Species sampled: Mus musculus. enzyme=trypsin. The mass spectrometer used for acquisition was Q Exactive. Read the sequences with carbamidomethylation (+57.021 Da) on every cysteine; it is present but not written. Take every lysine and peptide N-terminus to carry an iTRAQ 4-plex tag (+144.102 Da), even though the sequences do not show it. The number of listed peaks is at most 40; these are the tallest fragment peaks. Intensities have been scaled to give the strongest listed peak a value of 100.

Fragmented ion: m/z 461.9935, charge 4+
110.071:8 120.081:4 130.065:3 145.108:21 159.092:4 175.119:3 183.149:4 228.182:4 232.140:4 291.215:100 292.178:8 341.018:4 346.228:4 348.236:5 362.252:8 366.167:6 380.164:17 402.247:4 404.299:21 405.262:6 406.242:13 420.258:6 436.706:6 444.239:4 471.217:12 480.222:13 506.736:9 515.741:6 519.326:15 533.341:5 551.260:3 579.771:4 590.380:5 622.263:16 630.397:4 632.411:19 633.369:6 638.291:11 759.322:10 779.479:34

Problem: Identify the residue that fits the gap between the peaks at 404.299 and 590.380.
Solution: Gap of 186.081 observed, consistent with residue mass 186.079 for tryptophan (W).

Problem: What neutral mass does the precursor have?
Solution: 1843.945 Da, the result of (m/z minus 1.00728) times 4.

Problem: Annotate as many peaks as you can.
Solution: imm. H 110.071, whole tag 145.108, imm. W 159.092, y1 291.215, b5 2+ 380.164, y2 404.299, b6 2+ 436.706, b7-H2O 2+ 471.217, b7 2+ 480.222, b8-H2O 2+ 506.736, b8 2+ 515.741, b9 2+ 551.260, b10 2+ 579.771, y3 590.380, b4 622.263, b5 759.322

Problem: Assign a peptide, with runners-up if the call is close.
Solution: CTTDHISAAGPWLK
ID confidence: 99%

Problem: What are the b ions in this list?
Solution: b4, b5, b6, b7, b8, b9 and b10.

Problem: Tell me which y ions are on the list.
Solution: y1, y2 and y3.

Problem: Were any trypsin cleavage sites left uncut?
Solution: None.

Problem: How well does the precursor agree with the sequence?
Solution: The calculated value is m/z 461.9946, and the resulting error is -2.5 ppm.